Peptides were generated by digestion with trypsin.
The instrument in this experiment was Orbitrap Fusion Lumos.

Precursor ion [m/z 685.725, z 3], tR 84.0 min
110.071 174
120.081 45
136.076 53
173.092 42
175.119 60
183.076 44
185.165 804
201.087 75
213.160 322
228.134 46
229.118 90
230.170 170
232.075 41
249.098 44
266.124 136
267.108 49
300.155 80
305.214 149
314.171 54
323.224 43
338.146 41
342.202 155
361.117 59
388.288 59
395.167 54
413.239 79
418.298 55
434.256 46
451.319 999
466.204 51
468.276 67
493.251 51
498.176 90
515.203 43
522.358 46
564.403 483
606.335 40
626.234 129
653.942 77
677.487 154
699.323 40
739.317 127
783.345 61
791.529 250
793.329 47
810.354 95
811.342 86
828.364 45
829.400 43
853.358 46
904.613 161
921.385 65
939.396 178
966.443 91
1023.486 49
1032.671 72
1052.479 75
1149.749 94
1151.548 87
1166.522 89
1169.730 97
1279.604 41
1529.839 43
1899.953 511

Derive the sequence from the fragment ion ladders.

The precursor appears at m/z 685.725 with charge 3+; its neutral mass is 2054.153 Da.

Reading from the C-terminal end, the y series starts at water plus a proton (19.018):
y1 451.319: +432.301 = K(+304.21)
y2 564.403: +113.084 = L/I
y3 677.487: +113.084 = L/I
y4 791.529: +114.042 = N
y5 904.613: +113.084 = L/I
y6 1032.671: +128.058 = Q
y7 1169.730: +137.059 = H
y? 1529.839: +360.109 = an unassigned stretch
From the last y ion to the intact peptide (MH+): 525.32 = an unassigned stretch

The b series is read from the N-terminus and starts from a proton (1.007):
b2 213.160: +212.153 = a gap (could be L/I + V, in either order)
b3 342.202: +129.042 = E
b4 413.239: +71.037 = A
b? 1023.486: +610.247 = an unassigned stretch
b? 1151.548: +128.062 = Q

From b 413.239, y 1529.839 and the neutral mass: 113.09 = L/I

Partial sequence: <212.153>EAL<360.109>HQLNLLK[+304.2071]. Read L as L or I.

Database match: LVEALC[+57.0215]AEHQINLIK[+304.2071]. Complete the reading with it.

LV weighs 212.152, for the gap of 212.153.
C[+57.0215]AE weighs 360.110, for the gap of 360.109.
Calculated mass 2054.152 Da; observed 2054.153 Da.

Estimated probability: 0.99
Fragment matches: y(1) +K[+304.2071] (451.319) | y(2) +I (564.403) | y(3) +L (677.487) | y(4) +N (791.529) | y(5) +I (904.613) | y(6) +Q (1032.671) | y(7) +H (1169.730) | y(10) +C[+57.0215]AE (1529.839) | b(2) +LV (213.160) | b(3) +E (342.202) | b(4) +A (413.239) | b(9) (1023.486) | b(10) +Q (1151.548) | a(2) (185.165) | int(EA-CO) (173.092) | int(EA-H2O) (183.076) | int(EA) (201.087) | int(IN) (228.134) | int(VE) (229.118) | int(C[+57.0215]A) (232.075) | int(EH-H2O) (249.098) | int(HQ) (266.124) | int(EH) (267.108) | int(VEA) (300.155) | int(EAL) (314.171) | int(AEH) (338.146) | int(C[+57.0215]AE) (361.117) | int(EHQ) (395.167) | int(AEHQ) (466.204) | int(HQIN) (493.251) | int(C[+57.0215]AEH) (498.176) | immonium H (110.071) | intact tag (305.214)